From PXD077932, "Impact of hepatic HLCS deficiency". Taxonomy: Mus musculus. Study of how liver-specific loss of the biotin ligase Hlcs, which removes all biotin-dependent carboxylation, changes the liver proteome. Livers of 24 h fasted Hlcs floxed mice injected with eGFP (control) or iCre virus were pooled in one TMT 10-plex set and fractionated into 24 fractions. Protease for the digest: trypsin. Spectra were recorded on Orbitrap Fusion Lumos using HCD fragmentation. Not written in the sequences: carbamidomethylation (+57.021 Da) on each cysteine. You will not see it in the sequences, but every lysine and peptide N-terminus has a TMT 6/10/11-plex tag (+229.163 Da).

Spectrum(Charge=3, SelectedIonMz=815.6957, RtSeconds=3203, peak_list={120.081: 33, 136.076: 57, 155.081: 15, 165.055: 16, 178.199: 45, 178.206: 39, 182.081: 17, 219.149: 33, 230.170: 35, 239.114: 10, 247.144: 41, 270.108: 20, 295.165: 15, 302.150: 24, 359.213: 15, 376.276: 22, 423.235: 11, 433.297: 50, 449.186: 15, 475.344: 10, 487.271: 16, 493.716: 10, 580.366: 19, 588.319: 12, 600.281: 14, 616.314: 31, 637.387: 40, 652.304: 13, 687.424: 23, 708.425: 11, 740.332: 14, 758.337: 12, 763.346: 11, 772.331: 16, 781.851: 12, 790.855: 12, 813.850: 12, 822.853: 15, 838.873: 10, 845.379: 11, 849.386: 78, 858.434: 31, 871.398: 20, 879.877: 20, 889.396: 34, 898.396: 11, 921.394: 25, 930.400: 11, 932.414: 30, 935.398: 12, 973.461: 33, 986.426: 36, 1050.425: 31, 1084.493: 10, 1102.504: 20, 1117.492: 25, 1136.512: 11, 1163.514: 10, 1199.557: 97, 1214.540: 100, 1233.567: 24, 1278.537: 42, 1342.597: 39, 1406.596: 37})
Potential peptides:
- EQEM(ox)GDDLDQHTNTYQIY, 0.99
Modified residues: oxidation on M4; Formula: C100[13C]4H154N25[15N]O40S; Explained intensity: 39%; From protein: Glycine N-acyltransferase-like protein (Gm4952, Q5FW57); Measured neutral mass: 2444.065 Da; Peptide ends: one end was not made by the enzyme; Order taken from the database: G5-D6, Y15-Q16
Identified fragments: 1214.540 b9-CH4SO+ | 136.076 Y immonium | 1278.537 b9+ | 1342.597 b10-CH4SO+ | 1406.596 b10+ | 986.426 b7-CH4SO+ | 230.170 tag ion | 1050.425 b7+ | 616.314 b3+ | 921.394 b14-H2O++ | 871.398 b6-CH4SO+ | 879.877 b13++ | 182.081 y1+ | 772.331 b11++ | 487.271 b2+ | 359.213 b1+ | 295.165 y2+ | 822.853 b12++ | 935.398 b6+ | 588.319 a3+ | 813.850 b12-H2O++ | 763.346 b4+ | 930.400 b14++ | 1163.514 b8+